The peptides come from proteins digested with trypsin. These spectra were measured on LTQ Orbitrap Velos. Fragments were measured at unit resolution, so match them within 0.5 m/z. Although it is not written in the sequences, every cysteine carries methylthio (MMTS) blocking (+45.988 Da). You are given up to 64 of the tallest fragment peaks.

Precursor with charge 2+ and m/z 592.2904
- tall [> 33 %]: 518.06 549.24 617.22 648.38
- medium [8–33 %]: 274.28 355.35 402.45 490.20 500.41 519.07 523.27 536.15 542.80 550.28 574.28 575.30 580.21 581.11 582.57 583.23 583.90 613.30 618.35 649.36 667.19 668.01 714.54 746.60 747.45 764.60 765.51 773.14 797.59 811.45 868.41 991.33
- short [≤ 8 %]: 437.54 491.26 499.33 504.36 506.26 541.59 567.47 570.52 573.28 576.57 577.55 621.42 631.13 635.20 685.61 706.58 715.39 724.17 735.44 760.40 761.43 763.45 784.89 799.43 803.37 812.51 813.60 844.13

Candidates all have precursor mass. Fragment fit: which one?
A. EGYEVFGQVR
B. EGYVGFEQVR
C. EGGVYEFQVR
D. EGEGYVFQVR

Answer: D, EGEGYVFQVR.

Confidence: almost certain, 99%
Fragment matches:
- y4, 549.24
- y5, 648.38
- b5-H2O, 518.06
- b6-H2O, 617.22
- y3, 402.45
- prec-H2O++, 583.23
- y4 isotope, 550.28
- y7, 868.41
- y5 isotope, 649.36
- y6, 811.45
- b9-H2O, 991.33
- y2, 274.28
- b5-H2O isotope, 519.07
- b5, 536.15
- b6-H2O isotope, 618.35
- b6, 635.20
- y8++, 499.33
- y6 isotope, 812.51